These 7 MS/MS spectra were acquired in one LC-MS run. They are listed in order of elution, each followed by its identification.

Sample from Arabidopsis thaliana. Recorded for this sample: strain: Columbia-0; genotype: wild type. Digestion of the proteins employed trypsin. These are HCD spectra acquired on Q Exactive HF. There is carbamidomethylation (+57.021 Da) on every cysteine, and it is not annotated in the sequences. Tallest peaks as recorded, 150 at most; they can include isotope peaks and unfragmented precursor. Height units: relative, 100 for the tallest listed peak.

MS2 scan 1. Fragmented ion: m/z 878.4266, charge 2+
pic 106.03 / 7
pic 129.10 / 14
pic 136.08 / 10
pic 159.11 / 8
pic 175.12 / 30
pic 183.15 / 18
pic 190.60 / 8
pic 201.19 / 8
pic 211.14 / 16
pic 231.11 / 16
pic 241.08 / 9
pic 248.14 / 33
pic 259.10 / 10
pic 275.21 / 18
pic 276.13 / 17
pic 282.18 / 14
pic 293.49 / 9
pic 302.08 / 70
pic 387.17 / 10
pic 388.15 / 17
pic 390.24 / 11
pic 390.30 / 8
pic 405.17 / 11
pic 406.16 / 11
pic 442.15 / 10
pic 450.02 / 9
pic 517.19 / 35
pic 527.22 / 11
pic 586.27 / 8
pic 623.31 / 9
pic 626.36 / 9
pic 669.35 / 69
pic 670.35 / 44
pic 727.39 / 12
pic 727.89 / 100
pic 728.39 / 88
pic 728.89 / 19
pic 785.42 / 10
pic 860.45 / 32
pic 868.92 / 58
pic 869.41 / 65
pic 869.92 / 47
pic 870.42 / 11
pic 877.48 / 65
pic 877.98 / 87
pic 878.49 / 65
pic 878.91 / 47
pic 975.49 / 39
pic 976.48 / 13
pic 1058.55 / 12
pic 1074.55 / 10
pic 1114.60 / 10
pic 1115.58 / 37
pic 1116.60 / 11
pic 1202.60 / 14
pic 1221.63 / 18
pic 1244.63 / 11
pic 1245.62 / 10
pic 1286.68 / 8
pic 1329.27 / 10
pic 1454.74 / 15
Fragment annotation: y2 +KK 275.21, y3 +D 390.24, y5 +HV 626.36, y7 +SF 860.45, y8 +D 975.49, y9 +V 1074.55, y10 +F 1221.63, b2 +QF 276.13, b3 +E 405.17, y1-H2O 129.10, b3-H2O 387.17, b3-NH3 388.15, b4-NH3 517.19, a2 248.14, p-H2O++ 868.92, p-NH3++ 869.41, int(FEE) 406.16
Sequences that fit:
#1 QFEEFVDSFHVDKK isolated at M+1 [99%]

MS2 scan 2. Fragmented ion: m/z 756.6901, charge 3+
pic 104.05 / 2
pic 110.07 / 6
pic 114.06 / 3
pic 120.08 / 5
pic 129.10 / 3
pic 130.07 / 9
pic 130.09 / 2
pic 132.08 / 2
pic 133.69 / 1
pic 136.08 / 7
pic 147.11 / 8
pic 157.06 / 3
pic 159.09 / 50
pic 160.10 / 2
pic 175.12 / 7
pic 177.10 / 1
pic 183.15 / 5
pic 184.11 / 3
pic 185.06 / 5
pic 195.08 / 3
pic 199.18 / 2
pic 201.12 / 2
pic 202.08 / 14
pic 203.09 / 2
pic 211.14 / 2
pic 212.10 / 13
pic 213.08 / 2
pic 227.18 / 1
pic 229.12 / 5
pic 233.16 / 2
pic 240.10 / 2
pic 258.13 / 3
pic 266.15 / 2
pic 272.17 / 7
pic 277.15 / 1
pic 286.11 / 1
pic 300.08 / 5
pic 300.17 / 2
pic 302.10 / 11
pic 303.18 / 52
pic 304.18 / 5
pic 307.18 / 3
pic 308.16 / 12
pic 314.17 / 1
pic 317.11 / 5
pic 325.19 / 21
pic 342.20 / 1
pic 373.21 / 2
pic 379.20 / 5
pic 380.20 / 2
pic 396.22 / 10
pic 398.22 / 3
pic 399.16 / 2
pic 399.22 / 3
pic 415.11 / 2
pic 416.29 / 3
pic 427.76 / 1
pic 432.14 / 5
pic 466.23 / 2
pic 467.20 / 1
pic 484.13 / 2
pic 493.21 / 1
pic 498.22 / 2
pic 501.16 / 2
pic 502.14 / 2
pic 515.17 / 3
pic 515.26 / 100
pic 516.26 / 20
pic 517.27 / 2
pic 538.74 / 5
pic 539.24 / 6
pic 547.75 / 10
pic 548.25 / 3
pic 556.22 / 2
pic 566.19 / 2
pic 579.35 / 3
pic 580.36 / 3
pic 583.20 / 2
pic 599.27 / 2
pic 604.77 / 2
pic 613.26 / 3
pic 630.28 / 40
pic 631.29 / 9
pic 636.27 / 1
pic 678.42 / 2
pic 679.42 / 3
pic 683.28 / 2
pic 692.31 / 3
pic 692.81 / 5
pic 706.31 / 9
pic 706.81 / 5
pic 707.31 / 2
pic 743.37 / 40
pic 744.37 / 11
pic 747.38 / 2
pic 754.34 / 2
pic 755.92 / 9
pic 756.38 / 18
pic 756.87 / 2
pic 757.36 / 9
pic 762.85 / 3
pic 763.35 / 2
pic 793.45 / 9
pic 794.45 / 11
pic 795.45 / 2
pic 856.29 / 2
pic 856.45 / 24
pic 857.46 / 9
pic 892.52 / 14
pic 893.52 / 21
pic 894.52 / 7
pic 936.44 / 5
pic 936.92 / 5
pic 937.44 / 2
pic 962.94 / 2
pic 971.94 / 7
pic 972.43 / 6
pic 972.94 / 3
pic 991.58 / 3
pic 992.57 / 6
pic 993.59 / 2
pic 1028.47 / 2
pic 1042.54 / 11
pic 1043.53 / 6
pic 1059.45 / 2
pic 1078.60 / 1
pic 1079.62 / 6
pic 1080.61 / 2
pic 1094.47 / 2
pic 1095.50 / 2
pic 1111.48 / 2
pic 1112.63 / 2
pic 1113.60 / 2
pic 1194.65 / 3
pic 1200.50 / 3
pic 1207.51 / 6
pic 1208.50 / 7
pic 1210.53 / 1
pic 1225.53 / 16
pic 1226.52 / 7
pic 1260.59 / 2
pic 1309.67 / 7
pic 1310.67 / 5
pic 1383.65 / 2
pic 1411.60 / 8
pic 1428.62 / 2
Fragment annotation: y1 +R 175.12, y2 +Q 303.18, y4 +PD 515.26, y4++ 258.13, y5 +D 630.28, y6 +I 743.37, y7 +L 856.45, y8 +W 1042.54, y10 +SM 1260.59, y17++ 971.94, y18++ +L 1028.47, b2 +NP 212.10, b3 +L 325.19, b4 +A 396.22, b11++ 547.75, b12 +M 1225.53, b12++ 613.26, b13 +W 1411.60, b13++ 706.31, b14++ +L 762.85, y17-H2O++ 962.94, b2-NH3 195.08, b3-H2O 307.18, b3-NH3 308.16, b4-NH3 379.20, b5-NH3 466.23, b11-H2O++ 538.74, b11-NH3++ 539.24, b12-H2O 1207.51, b12-NH3 1208.50, b14-NH3++ 754.34, a2 184.11, int(PL-CO) 183.15, int(LI-CO) 199.18, int(ID-CO) 201.12, int(PL) 211.14, int(LI) 227.18, int(ID) 229.12, int(WL-CO) 272.17, int(WL) 300.17, int(LID) 342.20, immonium M 104.05, immonium H 110.07, immonium W 159.09, immonium W M+1 160.10, y2 M+1 304.18, b4-NH3 M+1 380.20, y4 M+1 516.26, y4 M+2 517.27, b11++ M+1 548.25, y5 M+1 631.29, b13++ M+1 706.81, b13++ M+2 707.31, y6 M+1 744.37, b14++ M+1 763.35, y7 M+1 857.46, y17++ M+1 972.43, y17++ M+2 972.94
Sequences that fit:
#1 NPLASGNHTDSMWLIDPDQR isolated at M+1 [99%]

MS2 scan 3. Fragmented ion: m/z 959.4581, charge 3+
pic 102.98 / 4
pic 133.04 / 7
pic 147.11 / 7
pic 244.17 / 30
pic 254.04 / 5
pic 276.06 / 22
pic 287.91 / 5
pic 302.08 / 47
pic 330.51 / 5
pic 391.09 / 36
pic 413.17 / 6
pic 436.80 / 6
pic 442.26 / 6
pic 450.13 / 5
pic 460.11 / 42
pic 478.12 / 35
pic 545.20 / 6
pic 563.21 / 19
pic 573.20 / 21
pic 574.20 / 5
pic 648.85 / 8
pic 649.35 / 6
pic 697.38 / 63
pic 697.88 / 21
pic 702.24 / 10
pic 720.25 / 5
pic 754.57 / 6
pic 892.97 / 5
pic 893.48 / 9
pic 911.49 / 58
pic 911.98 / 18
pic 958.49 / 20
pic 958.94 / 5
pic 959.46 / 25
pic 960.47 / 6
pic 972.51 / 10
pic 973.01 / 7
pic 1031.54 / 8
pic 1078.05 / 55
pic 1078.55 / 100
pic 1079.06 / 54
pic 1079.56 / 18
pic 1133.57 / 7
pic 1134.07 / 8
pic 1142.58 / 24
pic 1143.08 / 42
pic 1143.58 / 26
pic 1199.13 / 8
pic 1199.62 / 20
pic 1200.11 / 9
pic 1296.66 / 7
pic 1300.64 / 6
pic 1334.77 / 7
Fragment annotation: y1 +K 147.11, y2 +P 244.17, y4 +PT 442.26, y12 1334.77, y15++ +WYT 892.97, y19++ 1078.05, y20++ +E 1142.58, y21++ +I 1199.13, b2 +CD 276.06, b3 +D 391.09, b4 +S 478.12, b6 +IE 720.25, y20-H2O++ 1133.57, b4-H2O 460.11, b5-H2O 573.20, b6-H2O 702.24, a1 133.04, a4 450.13, b5-H2O M+1 574.20, y15++ M+1 893.48, y19++ M+1 1078.55, y19++ M+2 1079.06, y19++ M+3 1079.56, y20-H2O++ M+1 1134.07, y20++ M+1 1143.08, y20++ M+2 1143.58, y21++ M+1 1199.62
Sequences that fit:
#1 CDDSIEPDSAWYTPLRPCVVAPTPK isolated at M+2 [90%]

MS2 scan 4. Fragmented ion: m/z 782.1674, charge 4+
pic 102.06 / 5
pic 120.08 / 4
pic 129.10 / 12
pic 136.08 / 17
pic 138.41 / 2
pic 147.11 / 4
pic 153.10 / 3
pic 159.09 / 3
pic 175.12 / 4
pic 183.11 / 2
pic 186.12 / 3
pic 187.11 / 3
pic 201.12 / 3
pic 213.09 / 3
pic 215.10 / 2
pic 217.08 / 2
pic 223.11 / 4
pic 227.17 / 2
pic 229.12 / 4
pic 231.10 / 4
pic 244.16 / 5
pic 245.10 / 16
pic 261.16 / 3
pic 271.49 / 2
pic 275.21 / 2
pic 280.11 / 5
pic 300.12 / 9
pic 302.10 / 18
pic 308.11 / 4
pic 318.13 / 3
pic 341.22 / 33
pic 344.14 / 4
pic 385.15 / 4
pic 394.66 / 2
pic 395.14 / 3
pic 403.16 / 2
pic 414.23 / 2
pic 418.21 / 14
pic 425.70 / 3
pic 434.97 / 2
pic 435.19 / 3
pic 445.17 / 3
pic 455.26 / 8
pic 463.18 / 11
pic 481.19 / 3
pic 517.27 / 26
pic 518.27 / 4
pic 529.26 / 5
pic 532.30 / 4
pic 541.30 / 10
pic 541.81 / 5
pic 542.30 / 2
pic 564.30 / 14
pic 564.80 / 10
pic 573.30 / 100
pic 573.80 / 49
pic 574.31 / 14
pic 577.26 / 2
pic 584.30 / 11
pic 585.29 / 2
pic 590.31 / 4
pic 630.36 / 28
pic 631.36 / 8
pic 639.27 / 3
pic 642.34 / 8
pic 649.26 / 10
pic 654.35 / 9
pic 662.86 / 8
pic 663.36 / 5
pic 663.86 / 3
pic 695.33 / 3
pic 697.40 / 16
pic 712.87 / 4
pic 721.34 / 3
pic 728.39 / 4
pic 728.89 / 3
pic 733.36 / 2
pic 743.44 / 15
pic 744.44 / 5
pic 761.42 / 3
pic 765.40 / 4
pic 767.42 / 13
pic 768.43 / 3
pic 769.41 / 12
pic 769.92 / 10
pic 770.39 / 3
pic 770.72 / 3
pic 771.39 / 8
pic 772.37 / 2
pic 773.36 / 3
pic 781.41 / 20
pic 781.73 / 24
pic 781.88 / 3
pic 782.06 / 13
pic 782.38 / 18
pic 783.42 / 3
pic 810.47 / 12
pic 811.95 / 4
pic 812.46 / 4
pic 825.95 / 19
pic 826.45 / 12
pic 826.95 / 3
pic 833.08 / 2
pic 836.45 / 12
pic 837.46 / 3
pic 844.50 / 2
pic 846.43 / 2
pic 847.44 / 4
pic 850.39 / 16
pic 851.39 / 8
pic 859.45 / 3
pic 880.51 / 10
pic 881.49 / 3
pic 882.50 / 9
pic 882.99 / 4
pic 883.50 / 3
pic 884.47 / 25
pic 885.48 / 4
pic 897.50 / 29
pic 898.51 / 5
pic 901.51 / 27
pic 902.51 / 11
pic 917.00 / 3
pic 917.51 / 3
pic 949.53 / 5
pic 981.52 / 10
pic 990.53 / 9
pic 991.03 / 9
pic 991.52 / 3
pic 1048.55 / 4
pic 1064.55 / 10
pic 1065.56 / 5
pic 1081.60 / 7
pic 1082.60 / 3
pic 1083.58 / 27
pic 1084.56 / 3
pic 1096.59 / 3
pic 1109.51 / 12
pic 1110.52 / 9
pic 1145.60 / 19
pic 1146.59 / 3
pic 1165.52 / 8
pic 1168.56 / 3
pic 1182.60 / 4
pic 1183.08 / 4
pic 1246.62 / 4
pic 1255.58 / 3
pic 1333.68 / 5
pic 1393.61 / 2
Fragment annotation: y1 +R 175.12, y3 +NE 418.21, y4 +V 517.27, y5 +L 630.36, y6 +L 743.44, y8 +GT 901.51, y9 +M[Oxidation] 1048.55, y10 +P 1145.60, y10++ 573.30, b2 +GK 186.12, b4 +VE 414.23, b5 +D 529.26, b6 +I 642.34, b7 +E 771.39, b8 +L 884.47, b9 +P 981.52, b13++ 712.87, b14++ +I 769.41, b15++ +L 825.95, b16++ +I 882.50, b18++ +SE 990.53, y10-CH4SO 1081.60, y10-CH4SO++ 541.30, y10-H2O++ 564.30, b17-H2O++ 917.00, b22-H2O++ 1182.60, int(IS-H2O) 183.11, int(IS) 201.12, int(SE) 217.08, int(IL) 227.17, int(VE) 229.12, int(PM[Oxidation]) 245.10, int(PM[Oxidation]GT) 403.16, int(PEKADI) 654.35, immonium E 102.06, y10-CH4SO++ M+1 541.81, y10-CH4SO++ M+2 542.30, y10-H2O++ M+1 564.80, y10++ M+1 573.80, y5 M+1 631.36, b14++ M+1 769.92, b15++ M+1 826.45, b15++ M+2 826.95, b16++ M+1 882.99, b16++ M+2 883.50, b8 M+1 885.48, y8 M+1 902.51, b17-H2O++ M+1 917.51, b18++ M+1 991.03, y10-CH4SO M+1 1082.60, y10 M+1 1146.59
Sequences that fit:
#1 GKVEDIELPEKADILISEPM[Oxidation]GTLLVNER isolated at M+1 [99%]

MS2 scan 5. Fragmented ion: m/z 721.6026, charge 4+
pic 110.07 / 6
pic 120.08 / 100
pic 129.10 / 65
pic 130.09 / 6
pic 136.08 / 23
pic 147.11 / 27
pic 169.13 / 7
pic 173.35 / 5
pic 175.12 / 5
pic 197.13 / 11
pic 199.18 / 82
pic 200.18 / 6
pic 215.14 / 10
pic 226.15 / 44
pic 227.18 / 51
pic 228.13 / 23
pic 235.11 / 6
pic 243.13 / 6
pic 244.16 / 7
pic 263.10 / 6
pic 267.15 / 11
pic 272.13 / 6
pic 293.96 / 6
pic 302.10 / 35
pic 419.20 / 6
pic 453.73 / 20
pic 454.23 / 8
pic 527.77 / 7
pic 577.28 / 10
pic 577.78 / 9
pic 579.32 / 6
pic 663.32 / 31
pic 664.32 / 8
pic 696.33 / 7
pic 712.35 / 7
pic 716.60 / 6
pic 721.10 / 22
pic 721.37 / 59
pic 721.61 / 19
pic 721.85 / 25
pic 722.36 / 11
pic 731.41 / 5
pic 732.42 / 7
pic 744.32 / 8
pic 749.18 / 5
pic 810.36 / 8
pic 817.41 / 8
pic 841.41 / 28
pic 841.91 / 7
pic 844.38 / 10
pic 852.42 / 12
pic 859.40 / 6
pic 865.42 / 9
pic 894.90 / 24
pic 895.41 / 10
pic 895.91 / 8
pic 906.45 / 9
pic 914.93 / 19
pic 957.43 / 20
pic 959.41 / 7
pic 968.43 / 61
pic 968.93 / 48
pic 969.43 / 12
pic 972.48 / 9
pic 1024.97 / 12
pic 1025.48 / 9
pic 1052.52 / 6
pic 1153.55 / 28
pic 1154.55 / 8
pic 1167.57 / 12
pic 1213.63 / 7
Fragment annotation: y1 +K 147.11, y6 696.33, y7 +N 810.36, y8 +F 957.43, y10 +PV 1153.55, y10++ 577.28, y15++ 841.41, y16++ +F 914.93, b2 +DR 272.13, b3 +F 419.20, b5 +PF 663.32, b7 +KD 906.45, b7++ 453.73, y1-H2O 129.10, y1-NH3 130.09, p-H2O++++ 716.60, p++++ 721.10, immonium F 120.08, b7++ M+1 454.23, y10++ M+1 577.78, y15++ M+1 841.91, y10 M+1 1154.55
Sequences that fit:
#1 DRFPFKDFFSDTPKPVFNGESFEK isolated at M+2 [90%]

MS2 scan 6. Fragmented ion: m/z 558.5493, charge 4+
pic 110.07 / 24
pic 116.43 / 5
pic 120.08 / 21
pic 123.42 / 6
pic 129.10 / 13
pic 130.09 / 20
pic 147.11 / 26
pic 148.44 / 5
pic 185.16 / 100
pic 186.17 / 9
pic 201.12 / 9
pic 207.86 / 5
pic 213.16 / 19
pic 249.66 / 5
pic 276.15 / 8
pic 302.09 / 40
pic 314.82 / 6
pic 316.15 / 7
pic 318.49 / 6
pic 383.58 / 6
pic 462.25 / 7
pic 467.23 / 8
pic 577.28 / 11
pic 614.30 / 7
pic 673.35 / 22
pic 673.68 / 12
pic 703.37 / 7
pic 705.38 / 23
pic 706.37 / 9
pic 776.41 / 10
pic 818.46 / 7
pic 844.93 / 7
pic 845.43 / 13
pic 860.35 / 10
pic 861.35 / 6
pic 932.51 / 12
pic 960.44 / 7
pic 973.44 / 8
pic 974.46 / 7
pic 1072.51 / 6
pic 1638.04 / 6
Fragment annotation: y1 +K 147.11, y2 +E 276.15, y4 +SV 462.25, y5 +D 577.28, y6 +K 705.38, y7 +L 818.46, y8 +N 932.51, y13++ 776.41, y14++ +H 844.93, y17+++ +DTI 673.35, y18+++ +V 706.37, b2 +LV 213.16, b9 1072.51, y1-H2O 129.10, y1-NH3 130.09, a2 185.16, int(VDT) 316.15, immonium H 110.07, immonium F 120.08, a2 M+1 186.17, y14++ M+1 845.43
Sequences that fit:
#1 LVDTIHFMDILNLKDSVEK isolated at M+1 [99%]

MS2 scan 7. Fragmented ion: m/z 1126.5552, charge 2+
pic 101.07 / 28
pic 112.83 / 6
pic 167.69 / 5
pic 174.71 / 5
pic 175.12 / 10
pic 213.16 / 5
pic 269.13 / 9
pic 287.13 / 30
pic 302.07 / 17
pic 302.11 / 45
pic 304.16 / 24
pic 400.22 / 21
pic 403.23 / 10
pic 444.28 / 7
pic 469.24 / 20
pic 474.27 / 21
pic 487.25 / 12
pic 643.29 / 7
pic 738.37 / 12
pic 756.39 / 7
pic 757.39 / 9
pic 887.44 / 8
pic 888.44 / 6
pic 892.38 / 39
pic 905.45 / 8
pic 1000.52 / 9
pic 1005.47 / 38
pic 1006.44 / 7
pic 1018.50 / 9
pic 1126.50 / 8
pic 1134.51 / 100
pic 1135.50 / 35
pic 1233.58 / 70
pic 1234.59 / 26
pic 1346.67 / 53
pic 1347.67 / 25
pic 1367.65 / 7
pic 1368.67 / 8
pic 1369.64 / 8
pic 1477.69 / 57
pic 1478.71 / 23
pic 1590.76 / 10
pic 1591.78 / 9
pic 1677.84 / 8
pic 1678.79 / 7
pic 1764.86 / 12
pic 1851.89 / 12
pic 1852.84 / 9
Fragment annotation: y1 +R 175.12, y2 +E 304.16, y3 +V 403.23, y4 +A 474.27, y7 +CEE 892.38, y8 +L 1005.47, y9 +E 1134.51, y10 +V 1233.58, y11 +L 1346.67, y12 +M 1477.69, y13 +L 1590.76, y14 +S 1677.84, y15 +S 1764.86, y16 +S 1851.89, b3 +ASQ 287.13, b4 +L 400.22, b5 +S 487.25, b9 905.45, b3-H2O 269.13, b5-H2O 469.24, b7-H2O 643.29, b8-H2O 756.39, b8-NH3 757.39, b9-H2O 887.44, b10-H2O 1000.52, int(LV) 213.16, immonium Q 101.07, b9-H2O M+1 888.44, y9 M+1 1135.50, y10 M+1 1234.59, y11 M+1 1347.67, y12 M+1 1478.71
Sequences that fit:
#1 ASQLSSSLMLVELCEEAVER isolated at M+1 [99%]